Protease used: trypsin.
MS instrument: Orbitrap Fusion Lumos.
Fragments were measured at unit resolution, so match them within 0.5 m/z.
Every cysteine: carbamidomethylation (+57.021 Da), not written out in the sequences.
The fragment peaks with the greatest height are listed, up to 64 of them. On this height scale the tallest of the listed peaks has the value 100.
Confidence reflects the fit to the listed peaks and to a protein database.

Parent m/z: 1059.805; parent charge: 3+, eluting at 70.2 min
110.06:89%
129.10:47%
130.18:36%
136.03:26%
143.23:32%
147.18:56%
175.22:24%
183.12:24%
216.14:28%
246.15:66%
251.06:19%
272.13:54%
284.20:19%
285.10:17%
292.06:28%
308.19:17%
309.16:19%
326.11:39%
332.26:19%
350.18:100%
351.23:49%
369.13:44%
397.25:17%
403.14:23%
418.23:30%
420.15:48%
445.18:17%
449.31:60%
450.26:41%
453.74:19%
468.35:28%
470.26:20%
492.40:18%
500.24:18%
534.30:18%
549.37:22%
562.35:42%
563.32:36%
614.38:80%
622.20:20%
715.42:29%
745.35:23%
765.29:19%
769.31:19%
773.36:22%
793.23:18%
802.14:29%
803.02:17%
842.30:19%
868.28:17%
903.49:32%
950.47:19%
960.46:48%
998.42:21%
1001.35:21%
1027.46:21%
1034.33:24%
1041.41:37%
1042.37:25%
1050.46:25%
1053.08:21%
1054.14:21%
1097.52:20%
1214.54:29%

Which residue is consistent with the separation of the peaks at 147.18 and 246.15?
The match is valine (V): gap 98.97, residue mass 99.07.

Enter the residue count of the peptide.
The peptide is 29 residues long.

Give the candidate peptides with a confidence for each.
CMQMAM[Oxidation]HGVDTPIDYLNSHGTSTPVGDVK
Estimated confidence: probable
Runners-up: CMQM[Oxidation]AMHGVDTPIDYLNSHGTSTPVGDVK [unlikely]
Same sequence; the site is what is uncertain.

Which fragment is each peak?
- 110.06: Imm-H
- 129.10: y1-H2O
- 136.03: Imm-Y
- 147.18: y1
- 246.15: y2
- 292.06: b2
- 403.14: b3-NH3
- 418.23: y4
- 420.15: b3
- 453.74: b7^2+
- 500.24: y5-NH3
- 549.37: y11^2+
- 614.38: y6
- 622.20: b5
- 715.42: y7
- 769.31: b6
- 903.49: y9
- 950.47: y18^2+
- 960.46: y10
- 1001.35: y19^2+
- 1041.41: b18^2+
- 1054.14: precursor-H2O^3+
- 1097.52: y11

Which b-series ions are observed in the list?
b2, b3, b5, b6, b7 and b18.